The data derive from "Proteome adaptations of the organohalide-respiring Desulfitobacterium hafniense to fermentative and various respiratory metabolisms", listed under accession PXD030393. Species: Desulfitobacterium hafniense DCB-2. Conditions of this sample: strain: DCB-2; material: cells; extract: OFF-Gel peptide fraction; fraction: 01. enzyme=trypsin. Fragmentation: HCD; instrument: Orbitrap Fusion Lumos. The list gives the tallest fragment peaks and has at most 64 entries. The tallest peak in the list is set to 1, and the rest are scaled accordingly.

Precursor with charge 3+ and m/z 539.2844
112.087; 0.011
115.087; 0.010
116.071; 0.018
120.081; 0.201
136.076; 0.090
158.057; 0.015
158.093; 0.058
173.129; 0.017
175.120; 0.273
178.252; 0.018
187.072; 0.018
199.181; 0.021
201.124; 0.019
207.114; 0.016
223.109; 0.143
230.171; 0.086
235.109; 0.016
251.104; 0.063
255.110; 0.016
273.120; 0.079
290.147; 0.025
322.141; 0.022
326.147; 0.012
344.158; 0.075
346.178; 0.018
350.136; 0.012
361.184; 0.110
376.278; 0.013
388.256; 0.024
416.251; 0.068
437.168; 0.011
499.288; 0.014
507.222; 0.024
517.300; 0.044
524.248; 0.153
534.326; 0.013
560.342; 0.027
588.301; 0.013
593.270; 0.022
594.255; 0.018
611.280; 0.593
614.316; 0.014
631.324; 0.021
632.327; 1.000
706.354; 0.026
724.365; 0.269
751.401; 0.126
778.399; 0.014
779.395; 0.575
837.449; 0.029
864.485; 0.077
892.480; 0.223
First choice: (tmt)-WTDFLISYADR
Confidence: 99%
Mods: a TMT 6/10/11-plex tag on the N-terminus | Elemental formula: C73[13C]4H111N16[15N]O21 | Share of listed intensity explained: 95% | Bonds covered: 10 of 10 | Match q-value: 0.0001
Peak identities: 112.087 immonium R-NH3; 120.081 immonium F; 136.076 immonium Y; 158.093 y1-NH3+; 173.129 IS-CO internal; 175.120 y1+; 187.072 AD internal; 201.124 IS internal; 207.114 YA-CO internal; 223.109 SY-CO internal; 230.171 whole tag; 235.109 YA internal; 251.104 SY internal; 273.120 y2-NH3+; 290.147 y2+; 322.141 SYA internal; 344.158 y3-NH3+; 350.136 YAD internal; 361.184 y3+; 388.256 a1+; 416.251 b1+; 437.168 SYAD internal; 499.288 b2-H2O+; 507.222 y4-NH3+; 517.300 b2+; 524.248 y4+; 593.270 y5-H2O+; 594.255 y5-NH3+; 611.280 y5+; 614.316 b3-H2O+; 632.327 b3+; 706.354 y6-H2O+; 724.365 y6+; 751.401 a4+; 779.395 b4+; 837.449 y7+; 864.485 a5+; 892.480 b5+